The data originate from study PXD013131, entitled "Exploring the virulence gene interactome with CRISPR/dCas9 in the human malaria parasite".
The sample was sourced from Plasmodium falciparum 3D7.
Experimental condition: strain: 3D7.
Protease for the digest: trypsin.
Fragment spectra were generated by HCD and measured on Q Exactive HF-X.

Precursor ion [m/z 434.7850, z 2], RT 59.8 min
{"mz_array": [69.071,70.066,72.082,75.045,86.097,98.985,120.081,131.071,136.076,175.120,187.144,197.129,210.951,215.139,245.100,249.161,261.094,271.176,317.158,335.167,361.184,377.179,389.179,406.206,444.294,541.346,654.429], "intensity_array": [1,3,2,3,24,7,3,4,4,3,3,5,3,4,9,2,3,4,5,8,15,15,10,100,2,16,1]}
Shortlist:
  LTIPGVLR	very strong
Mods: none | Chemical formula: C40H73N11O10 | Theoretical neutral mass: 867.5542 Da | Precursor mass error: +1.4 ppm | Share of listed intensity explained: 26% | Bond coverage: 4 of 7 | Source protein: H/ACA ribonucleoprotein complex subunit 4, putative (PF3D7_1417500, Q8ILS0) | Location: 287-294 | Order not shown by the fragments: L1-T2, G5-L7
Annotation: 86.10 is immonium L/I, 541.35 is y5, 197.13 is b2-H2O, 215.14 is b2, 271.18 is y5²⁺, 187.14 is a2, 70.07 is immonium P, 175.12 is y1, 444.29 is y4, 72.08 is immonium V, 654.43 is y6